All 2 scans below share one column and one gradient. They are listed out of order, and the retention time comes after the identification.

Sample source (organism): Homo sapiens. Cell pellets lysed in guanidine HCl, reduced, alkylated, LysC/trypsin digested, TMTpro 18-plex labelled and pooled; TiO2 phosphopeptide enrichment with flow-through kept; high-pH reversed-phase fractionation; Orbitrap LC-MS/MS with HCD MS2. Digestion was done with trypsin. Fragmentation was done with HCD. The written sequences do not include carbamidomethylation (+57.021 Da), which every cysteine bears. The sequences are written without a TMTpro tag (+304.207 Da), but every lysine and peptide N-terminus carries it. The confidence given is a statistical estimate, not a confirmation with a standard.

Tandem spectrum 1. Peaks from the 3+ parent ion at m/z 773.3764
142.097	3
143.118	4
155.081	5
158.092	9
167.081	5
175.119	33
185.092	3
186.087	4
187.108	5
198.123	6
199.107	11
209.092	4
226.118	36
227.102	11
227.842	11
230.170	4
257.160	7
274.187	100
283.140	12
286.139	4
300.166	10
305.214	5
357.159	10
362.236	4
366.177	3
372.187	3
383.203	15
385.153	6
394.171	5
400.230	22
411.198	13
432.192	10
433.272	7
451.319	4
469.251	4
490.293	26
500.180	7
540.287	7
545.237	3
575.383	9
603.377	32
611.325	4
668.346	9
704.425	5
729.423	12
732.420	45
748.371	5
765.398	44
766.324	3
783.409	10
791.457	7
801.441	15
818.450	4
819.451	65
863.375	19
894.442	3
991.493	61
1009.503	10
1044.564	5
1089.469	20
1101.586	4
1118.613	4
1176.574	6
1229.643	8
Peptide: GAGLESPQGQPEPGAAS(ph)PQR
ID confidence: secure, 99%
Also possible: none close
What each peak is:
142.097	3	none
143.118	4	none
155.081	5	int PG
158.092	9	y1-NH3
167.081	5	int SP-H2O
175.119	33	y1
185.092	3	int SP
186.087	4	int QG
187.108	5	none
198.123	6	int PQ-CO
199.107	11	int PE-CO
209.092	4	int PE-H2O
226.118	36	int PQ
227.102	11	int PE
227.842	11	none
230.170	4	none
257.160	7	none
274.187	100	none
283.140	12	int PQG
286.139	4	none
300.166	10	none
305.214	5	whole tag
357.159	10	none
362.236	4	b1
366.177	3	none
372.187	3	none
383.203	15	y3-NH3
385.153	6	none
394.171	5	none
400.230	22	y3
411.198	13	int PQGQ
432.192	10	y8 2+
433.272	7	b2
451.319	4	none
469.251	4	y4-H3PO4
490.293	26	b3
500.180	7	none
540.287	7	y5-H3PO4
545.237	3	y10 2+
575.383	9	a4
603.377	32	b4
611.325	4	y6-H3PO4
668.346	9	y7-H3PO4
704.425	5	a5
729.423	12	none
732.420	45	b5
748.371	5	none
765.398	44	y8-H3PO4
766.324	3	y7
783.409	10	none
791.457	7	a6
801.441	15	b6-H2O
818.450	4	none
819.451	65	b6
863.375	19	y8
894.442	3	y9-H3PO4
991.493	61	y10-H3PO4
1009.503	10	none
1044.564	5	b8
1089.469	20	y10
1101.586	4	b9
1118.613	4	none
1176.574	6	y12-H3PO4
1229.643	8	b10
Eluted at 117.9 min

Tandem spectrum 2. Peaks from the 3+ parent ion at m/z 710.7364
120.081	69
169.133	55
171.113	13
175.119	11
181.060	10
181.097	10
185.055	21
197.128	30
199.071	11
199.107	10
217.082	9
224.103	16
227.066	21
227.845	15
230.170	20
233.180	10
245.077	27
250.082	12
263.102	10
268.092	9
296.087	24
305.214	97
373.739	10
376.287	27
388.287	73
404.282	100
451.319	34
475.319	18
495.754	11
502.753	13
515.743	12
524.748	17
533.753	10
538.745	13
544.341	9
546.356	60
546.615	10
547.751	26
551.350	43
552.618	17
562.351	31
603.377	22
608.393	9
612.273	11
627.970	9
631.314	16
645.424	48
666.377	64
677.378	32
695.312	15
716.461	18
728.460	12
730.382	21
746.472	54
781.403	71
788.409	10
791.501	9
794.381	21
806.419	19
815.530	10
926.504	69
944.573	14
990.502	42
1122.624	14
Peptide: GLAVTPTPVPVVGSQM(ox)TR
ID confidence: secure, 99%
Also possible: none close
What each peak is:
120.081	69	none
169.133	55	none
171.113	13	none
175.119	11	y1
181.060	10	none
181.097	10	none
185.055	21	none
197.128	30	none
199.071	11	none
199.107	10	none
217.082	9	none
224.103	16	none
227.066	21	none
227.845	15	none
230.170	20	none
233.180	10	none
245.077	27	none
250.082	12	none
263.102	10	none
268.092	9	none
296.087	24	none
305.214	97	whole tag
373.739	10	none
376.287	27	none
388.287	73	none
404.282	100	none
451.319	34	none
475.319	18	b2
495.754	11	y9 2+
502.753	13	none
515.743	12	none
524.748	17	none
533.753	10	none
538.745	13	none
544.341	9	none
546.356	60	b3
546.615	10	none
547.751	26	none
551.350	43	none
552.618	17	none
562.351	31	none
603.377	22	none
608.393	9	none
612.273	11	none
627.970	9	none
631.314	16	y6-CH4SO
645.424	48	b4
666.377	64	none
677.378	32	none
695.312	15	y6
716.461	18	none
728.460	12	b5-H2O
730.382	21	y7-CH4SO
746.472	54	b5
781.403	71	none
788.409	10	none
791.501	9	none
794.381	21	y7
806.419	19	none
815.530	10	none
926.504	69	y9-CH4SO
944.573	14	b7
990.502	42	y9
1122.624	14	y11-CH4SO
Eluted at 153.2 min